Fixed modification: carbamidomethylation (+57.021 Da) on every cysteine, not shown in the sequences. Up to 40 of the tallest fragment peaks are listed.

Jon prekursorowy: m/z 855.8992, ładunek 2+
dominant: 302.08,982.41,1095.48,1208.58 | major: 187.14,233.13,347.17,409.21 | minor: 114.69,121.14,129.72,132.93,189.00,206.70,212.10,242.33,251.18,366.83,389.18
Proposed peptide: GGPYQLINNSEEDFK (0.90)
PTMs: none | Monoisotopic mass: 1709.7897 Da | Bonds covered: 5 of 14 | Precursor neutral mass: 1709.784 Da
Annotated peaks: y3 at 409.21, y8 at 982.41, y9 at 1095.48, y10 at 1208.58, b3 at 212.10, int(PYQ) at 389.18

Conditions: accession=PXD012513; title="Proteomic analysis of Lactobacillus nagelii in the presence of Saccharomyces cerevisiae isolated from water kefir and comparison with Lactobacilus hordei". The sample: organism: Liquorilactobacillus hordei; strain: TMW 1.1822; material: whole culture cells; treatment: none (single culture); time: 10 hour; medium: water kefir medium. Peptides were produced with trypsin as the protease. These are HCD spectra acquired on Q Exactive HF.